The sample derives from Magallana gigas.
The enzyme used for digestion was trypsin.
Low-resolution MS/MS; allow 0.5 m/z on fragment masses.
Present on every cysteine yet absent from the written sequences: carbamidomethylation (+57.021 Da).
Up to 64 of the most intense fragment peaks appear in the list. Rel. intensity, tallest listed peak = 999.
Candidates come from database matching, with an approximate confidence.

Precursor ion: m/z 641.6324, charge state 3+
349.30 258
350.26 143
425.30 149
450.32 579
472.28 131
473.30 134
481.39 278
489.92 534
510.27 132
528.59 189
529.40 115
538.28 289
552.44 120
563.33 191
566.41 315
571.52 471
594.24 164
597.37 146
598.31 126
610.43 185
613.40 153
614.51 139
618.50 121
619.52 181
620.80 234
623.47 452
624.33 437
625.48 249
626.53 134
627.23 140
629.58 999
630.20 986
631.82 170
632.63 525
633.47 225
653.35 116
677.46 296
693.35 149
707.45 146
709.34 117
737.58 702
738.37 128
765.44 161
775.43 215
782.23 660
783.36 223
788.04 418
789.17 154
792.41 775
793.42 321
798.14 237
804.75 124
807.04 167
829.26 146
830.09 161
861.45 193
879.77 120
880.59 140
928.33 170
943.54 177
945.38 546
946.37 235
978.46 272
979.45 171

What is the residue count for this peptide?
15 amino acid residues.

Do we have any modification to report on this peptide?
No, none.

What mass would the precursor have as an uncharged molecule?
That works out to 1921.875 Da: (m/z − 1.00728) × 3.

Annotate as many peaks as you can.
349.30 is y3 | 450.32 is y4 | 473.30 is b7^2 | 489.92 is y8^2 | 510.27 is a4 | 538.28 is b4 | 563.33 is y5 | 566.41 is b8^2 | 571.52 is y9^2 | 653.35 is b5 | 677.46 is y6 | 693.35 is y11^2 | 737.58 is b11^2 | 782.23 is b6 | 783.36 is b6 isotope | 788.04 is b12^2 | 792.41 is y7 | 793.42 is y7 isotope | 807.04 is y13^2 | 880.59 is y14^2 | 945.38 is b7 | 946.37 is b7 isotope | 978.46 is y8 | 979.45 is y8 isotope

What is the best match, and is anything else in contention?
YFNIDEYWDNLTTTK
Estimated probability: 99%